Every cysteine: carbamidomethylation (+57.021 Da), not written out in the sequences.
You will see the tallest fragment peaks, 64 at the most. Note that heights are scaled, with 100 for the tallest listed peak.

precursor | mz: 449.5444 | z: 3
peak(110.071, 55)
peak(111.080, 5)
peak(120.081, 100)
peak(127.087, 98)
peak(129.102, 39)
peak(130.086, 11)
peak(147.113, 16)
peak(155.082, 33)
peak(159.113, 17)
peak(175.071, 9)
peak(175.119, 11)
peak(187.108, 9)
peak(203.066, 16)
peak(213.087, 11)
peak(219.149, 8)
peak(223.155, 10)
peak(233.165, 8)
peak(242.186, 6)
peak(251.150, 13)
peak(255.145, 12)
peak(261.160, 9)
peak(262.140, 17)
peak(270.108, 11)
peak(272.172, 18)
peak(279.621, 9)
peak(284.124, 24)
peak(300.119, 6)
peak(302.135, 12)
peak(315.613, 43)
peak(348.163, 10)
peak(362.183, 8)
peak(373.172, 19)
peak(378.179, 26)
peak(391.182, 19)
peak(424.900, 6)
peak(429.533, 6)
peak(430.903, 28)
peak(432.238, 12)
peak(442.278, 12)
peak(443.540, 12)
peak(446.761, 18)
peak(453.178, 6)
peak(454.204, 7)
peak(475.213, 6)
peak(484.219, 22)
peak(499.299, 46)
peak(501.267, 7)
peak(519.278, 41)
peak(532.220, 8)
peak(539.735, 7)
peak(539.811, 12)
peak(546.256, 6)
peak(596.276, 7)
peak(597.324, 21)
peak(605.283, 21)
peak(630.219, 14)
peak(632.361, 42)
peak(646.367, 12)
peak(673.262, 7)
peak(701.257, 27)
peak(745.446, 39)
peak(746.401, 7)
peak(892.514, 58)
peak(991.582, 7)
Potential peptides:
1. HLEPDAFGGLPR plus a calcium ion in place of two protons (+37.947 Da), site not determined, 0.90
Protein's organism: Mus musculus | Observed mass: 1345.611 Da
Annotation:
peak(110.071, 55) (imm H)
peak(111.080, 5) (none)
peak(120.081, 100) (imm F)
peak(127.087, 98) (none)
peak(129.102, 39) (none)
peak(130.086, 11) (none)
peak(147.113, 16) (none)
peak(155.082, 33) (none)
peak(159.113, 17) (none)
peak(175.071, 9) (none)
peak(175.119, 11) (y1)
peak(187.108, 9) (none)
peak(203.066, 16) (none)
peak(213.087, 11) (none)
peak(219.149, 8) (none)
peak(223.155, 10) (a2)
peak(233.165, 8) (none)
peak(242.186, 6) (none)
peak(251.150, 13) (b2)
peak(255.145, 12) (y2-17)
peak(261.160, 9) (none)
peak(262.140, 17) (none)
peak(270.108, 11) (none)
peak(272.172, 18) (y2)
peak(279.621, 9) (none)
peak(284.124, 24) (none)
peak(300.119, 6) (none)
peak(302.135, 12) (none)
peak(315.613, 43) (b5^2)
peak(348.163, 10) (none)
peak(362.183, 8) (b3-18)
peak(373.172, 19) (none)
peak(378.179, 26) (none)
peak(391.182, 19) (none)
peak(424.900, 6) (none)
peak(429.533, 6) (none)
peak(430.903, 28) (none)
peak(432.238, 12) (none)
peak(442.278, 12) (y4)
peak(443.540, 12) (p-18^3)
peak(446.761, 18) (none)
peak(453.178, 6) (b8^2)
peak(454.204, 7) (none)
peak(475.213, 6) (y9-18^2)
peak(484.219, 22) (y9^2)
peak(499.299, 46) (y5)
peak(501.267, 7) (none)
peak(519.278, 41) (none)
peak(532.220, 8) (none)
peak(539.735, 7) (y10-18^2)
peak(539.811, 12) (none)
peak(546.256, 6) (none)
peak(596.276, 7) (y11-18^2)
peak(597.324, 21) (none)
peak(605.283, 21) (y11^2)
peak(630.219, 14) (b5)
peak(632.361, 42) (none)
peak(646.367, 12) (y6)
peak(673.262, 7) (a6)
peak(701.257, 27) (b6)
peak(745.446, 39) (none)
peak(746.401, 7) (none)
peak(892.514, 58) (none)
peak(991.582, 7) (none)

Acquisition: Species: Mus musculus. Conditions of this sample: material: blood plasma. The proteins underwent trypsin digestion. Fragmentation was carried out by HCD.